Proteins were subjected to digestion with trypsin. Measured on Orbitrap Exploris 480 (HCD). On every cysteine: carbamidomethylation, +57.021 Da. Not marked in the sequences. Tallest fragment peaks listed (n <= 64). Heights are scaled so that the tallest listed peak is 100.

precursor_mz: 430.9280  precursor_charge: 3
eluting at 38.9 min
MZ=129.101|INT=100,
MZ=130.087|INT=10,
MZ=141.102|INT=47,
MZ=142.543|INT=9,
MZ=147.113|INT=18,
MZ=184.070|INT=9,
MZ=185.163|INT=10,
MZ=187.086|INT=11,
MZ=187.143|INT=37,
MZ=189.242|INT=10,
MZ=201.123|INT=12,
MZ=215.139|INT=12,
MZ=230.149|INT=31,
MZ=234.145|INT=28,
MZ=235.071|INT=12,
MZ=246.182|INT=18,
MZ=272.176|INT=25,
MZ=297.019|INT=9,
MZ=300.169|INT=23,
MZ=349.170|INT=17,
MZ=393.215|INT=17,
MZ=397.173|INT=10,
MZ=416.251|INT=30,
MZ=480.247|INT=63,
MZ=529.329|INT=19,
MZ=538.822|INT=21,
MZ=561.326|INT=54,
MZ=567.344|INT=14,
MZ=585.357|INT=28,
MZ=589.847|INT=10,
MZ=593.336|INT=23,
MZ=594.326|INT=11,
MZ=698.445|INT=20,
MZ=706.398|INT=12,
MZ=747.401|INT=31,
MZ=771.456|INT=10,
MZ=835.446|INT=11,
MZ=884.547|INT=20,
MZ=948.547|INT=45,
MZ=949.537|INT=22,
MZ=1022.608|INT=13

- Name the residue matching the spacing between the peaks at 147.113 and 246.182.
  Here the gap is 99.069, a match for valine (V) with its residue mass of 99.068.

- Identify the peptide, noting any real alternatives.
  1) LTKLELLSM(ox)VK [confident]

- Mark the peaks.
  y1-H2O	129.101
y1-NH3	130.087
y1	147.113
a2	187.143
b2	215.139
y2	246.182
y3	393.215
y4-CH4SO	416.251
y4	480.247
y9 2+	538.822
b5-H2O	567.344
b5	585.357
y5	593.336
b6	698.445
y7-CH4SO	771.456
y7	835.446
y8-CH4SO	884.547
y8	948.547

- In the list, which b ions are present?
  b2, b5 and b6.